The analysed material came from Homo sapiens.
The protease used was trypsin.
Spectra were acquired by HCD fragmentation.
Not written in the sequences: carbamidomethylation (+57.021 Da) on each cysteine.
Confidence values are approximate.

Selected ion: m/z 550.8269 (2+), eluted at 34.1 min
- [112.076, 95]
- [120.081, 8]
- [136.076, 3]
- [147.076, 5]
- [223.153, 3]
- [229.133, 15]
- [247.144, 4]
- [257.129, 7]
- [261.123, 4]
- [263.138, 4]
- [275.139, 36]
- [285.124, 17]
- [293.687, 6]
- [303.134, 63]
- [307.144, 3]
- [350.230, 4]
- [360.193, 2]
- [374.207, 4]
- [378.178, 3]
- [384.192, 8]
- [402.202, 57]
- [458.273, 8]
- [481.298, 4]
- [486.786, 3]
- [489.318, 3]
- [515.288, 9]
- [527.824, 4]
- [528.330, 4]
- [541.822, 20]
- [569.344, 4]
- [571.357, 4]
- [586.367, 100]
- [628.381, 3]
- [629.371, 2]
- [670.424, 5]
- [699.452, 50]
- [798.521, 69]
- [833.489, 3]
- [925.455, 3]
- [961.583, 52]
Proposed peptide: (ac)-PYVLPSVRK 0.99
Elemental formula: C52H85N13O13
Share of listed intensity explained: 87%
From protein: Aspartate aminotransferase, mitochondrial (GOT2, P00505)
Order taken from the database: S6-K9
Peaks accounted for: {"112.076": "a_1", "136.076": "imm(Y)", "263.138": "int(YV)", "275.139": "a_2", "285.124": "b_2-H2O", "293.687": "y_5++", "303.134": "b_2", "350.230": "y_6++", "374.207": "a_3", "384.192": "b_3-H2O", "402.202": "b_3", "481.298": "y_8++", "489.318": "y_4", "515.288": "b_4", "541.822": "prec-H2O++", "569.344": "y_5-NH3", "586.367": "y_5", "699.452": "y_6", "798.521": "y_7", "961.583": "y_8"}